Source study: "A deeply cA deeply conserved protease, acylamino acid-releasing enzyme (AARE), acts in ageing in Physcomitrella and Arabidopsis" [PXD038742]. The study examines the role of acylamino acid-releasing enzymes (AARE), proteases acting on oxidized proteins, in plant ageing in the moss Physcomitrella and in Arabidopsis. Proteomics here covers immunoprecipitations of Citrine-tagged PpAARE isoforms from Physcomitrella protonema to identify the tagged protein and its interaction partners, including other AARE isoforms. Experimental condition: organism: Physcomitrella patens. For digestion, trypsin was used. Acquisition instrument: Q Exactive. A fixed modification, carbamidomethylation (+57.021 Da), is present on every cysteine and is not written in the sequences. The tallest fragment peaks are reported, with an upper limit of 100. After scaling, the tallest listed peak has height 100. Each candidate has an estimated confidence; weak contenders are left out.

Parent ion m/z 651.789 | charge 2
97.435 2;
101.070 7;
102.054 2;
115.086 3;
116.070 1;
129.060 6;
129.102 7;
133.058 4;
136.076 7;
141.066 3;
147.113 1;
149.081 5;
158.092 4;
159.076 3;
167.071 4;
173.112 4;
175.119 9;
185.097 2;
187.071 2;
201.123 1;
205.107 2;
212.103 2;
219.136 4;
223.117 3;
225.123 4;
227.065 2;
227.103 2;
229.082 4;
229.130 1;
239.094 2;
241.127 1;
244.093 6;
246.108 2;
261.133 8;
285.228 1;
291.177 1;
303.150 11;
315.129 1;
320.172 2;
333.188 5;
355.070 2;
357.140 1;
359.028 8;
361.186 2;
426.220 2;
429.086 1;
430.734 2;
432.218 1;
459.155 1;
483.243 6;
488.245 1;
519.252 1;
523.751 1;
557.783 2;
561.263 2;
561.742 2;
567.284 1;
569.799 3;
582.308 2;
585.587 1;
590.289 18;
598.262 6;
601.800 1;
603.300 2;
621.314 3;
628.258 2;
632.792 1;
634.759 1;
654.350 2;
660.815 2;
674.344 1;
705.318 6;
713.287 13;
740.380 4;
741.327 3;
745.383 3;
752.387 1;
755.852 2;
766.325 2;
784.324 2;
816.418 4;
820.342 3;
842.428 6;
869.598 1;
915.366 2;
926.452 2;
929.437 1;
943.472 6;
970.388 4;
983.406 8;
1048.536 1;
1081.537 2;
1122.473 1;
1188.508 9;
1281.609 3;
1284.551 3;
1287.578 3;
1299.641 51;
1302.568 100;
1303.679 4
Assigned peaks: 175.119 (y1 +R), 333.188 (y3 +SA), 519.252 (y5 +GE), 590.289 (y6 +A), 705.318 (y7 +D), 820.342 (y8 +D), 983.406 (y9 +Y), 320.172 (b2 +YR), 598.262 (b4 +YD), 713.287 (b5 +D), 784.324 (b6 +A), 970.388 (b8 +GE), 158.092 (y1-NH3), 229.130 (y2-NH3), 1122.473 (y10-NH3), 561.742 (y10-NH3^2), 1302.568 (p), 244.093 (int DAG), 102.054 (imm. E), 136.076 (imm. Y)
Peptide: YRYDDAGESAR (very strong, 99%)
PTMs: none | Elemental formula: C54H79N17O21 | Observed mass: 1301.563 Da